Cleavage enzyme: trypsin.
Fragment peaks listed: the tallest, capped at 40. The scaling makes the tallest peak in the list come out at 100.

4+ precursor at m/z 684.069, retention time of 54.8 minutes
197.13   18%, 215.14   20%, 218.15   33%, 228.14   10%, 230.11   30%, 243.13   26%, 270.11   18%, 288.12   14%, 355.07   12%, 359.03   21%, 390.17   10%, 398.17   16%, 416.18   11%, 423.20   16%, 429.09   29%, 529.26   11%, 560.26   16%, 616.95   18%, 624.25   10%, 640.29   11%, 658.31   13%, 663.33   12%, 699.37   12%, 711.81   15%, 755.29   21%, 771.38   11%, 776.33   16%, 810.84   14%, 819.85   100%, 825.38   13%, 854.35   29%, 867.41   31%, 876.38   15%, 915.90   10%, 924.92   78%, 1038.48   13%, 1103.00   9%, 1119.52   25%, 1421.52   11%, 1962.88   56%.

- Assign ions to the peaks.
  218.15 y2 +AK, 624.25 y5 +C[Carbamidomethyl]MD, 755.29 y6 +M, 854.35 y7 +V, 1119.52 y9 +HK, 560.26 y9^2, 711.81 y12^2 +TSD, 776.33 y13^2 +E, 819.85 y14^2 +S, 876.38 y15^2 +L, 924.92 y16^2 +P, 616.95 y16^3, 1962.88 y17 +N, 1038.48 y18^2 +I, 1103.00 y19^2 +E, 288.12 b3 +DAT, 416.18 b4 +Q, 529.26 b5 +I, 658.31 b6 +E, 771.38 b7 +I, 810.84 y14-H2O^2, 915.90 y16-H2O^2, 270.11 b3-H2O, 398.17 b4-H2O, 640.29 b6-H2O, 867.41 b8-H2O, 215.14 int. IE-CO, 228.14 int. IN, 230.11 int. TQ, 243.13 int. IE

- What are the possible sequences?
  1. DATQIEINPLSETSDHKVMC[Carbamidomethyl]MDAK: very high

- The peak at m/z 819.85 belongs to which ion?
  That's y14^2 at m/z 819.85, in other words the last 14 residues (SETSDHKVMCMDAK), charge 2+.

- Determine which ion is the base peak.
  That's y14^2 at m/z 819.85, in other words the last 14 residues (SETSDHKVMCMDAK), charge 2+.